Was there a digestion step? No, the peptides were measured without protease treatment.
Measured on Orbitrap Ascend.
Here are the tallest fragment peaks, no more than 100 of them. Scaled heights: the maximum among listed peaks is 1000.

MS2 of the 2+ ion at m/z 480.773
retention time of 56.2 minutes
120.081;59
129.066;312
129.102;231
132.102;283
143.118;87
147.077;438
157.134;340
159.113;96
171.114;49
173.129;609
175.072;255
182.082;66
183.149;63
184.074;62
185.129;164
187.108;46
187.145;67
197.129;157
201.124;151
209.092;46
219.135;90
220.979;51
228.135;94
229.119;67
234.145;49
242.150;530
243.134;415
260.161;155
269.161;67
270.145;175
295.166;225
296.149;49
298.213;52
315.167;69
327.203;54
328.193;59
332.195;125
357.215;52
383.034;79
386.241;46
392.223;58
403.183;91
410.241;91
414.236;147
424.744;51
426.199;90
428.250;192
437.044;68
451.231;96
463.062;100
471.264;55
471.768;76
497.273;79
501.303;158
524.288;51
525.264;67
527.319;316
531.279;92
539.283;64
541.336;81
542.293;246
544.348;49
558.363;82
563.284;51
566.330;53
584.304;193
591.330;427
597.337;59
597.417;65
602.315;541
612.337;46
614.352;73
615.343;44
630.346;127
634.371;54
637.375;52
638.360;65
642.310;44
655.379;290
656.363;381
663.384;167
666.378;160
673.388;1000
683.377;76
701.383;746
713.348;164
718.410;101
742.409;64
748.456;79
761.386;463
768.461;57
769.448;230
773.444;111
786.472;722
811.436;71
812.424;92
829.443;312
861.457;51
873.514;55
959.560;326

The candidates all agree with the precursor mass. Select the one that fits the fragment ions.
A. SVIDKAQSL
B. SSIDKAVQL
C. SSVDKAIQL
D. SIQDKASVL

Option B, SSIDKAVQL. b and y ions matched: 7 for A, 11 for B, 7 for C and 4 for D.

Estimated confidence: 99%
Ion assignments:
132.102	y1
143.118	int AV-CO
147.077	a2
171.114	int AV
173.129	int SI-CO
175.072	b2
201.124	int SI
228.135	int VQ
229.119	int ID
242.150	y2-H2O
243.134	y2-NH3
260.161	y2
270.145	b3-H2O
315.167	int DKA
328.193	y6-H2O++
357.215	int IDK
403.183	b4
414.236	int DKAV
428.250	y8-H2O++
471.768	parent-H2O++
531.279	b5
541.336	y5-NH3
558.363	y5
584.304	b6-H2O
602.315	b6
655.379	y6-H2O
656.363	y6-NH3
673.388	y6
683.377	b7-H2O
701.383	b7
768.461	y7-H2O
769.448	y7-NH3
786.472	y7
811.436	b8-H2O
812.424	b8-NH3
829.443	b8